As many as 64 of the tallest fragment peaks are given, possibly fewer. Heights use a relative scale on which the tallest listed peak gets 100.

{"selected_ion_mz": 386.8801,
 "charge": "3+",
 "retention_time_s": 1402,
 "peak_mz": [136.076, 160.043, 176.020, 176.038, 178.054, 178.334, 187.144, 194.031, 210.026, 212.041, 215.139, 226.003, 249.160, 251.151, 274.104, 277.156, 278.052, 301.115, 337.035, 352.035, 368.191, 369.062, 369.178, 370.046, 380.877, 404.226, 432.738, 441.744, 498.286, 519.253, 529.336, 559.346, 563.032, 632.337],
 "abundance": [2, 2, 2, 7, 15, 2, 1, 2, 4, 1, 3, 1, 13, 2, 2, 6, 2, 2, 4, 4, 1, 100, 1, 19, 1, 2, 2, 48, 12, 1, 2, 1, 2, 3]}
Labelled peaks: 136.076 immonium Y, 249.160 a2, 277.156 b2, 380.877 precursor-H2O(3+), 404.226 y3, 432.738 y7-H2O(2+), 441.744 y7(2+), 498.286 y8(2+), 519.253 y4, 632.337 y5
Best match: YLIHLDTQR
Confidence: uncertain
Other possibilities: YLLHLDTQR - uncertain

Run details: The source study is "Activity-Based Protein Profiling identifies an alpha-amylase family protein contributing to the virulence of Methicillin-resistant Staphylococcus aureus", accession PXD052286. Organism: Staphylococcus aureus. Experimental condition: strain: USA300 JE2; material: cells; medium: tryptic soy agar with 100 mM MgCl2; time: 24 h growth; extract: streptavidin enrichment of probe-labelled proteins. Digestion: trypsin. The instrument in this experiment was LTQ Orbitrap; ions were fragmented by CID.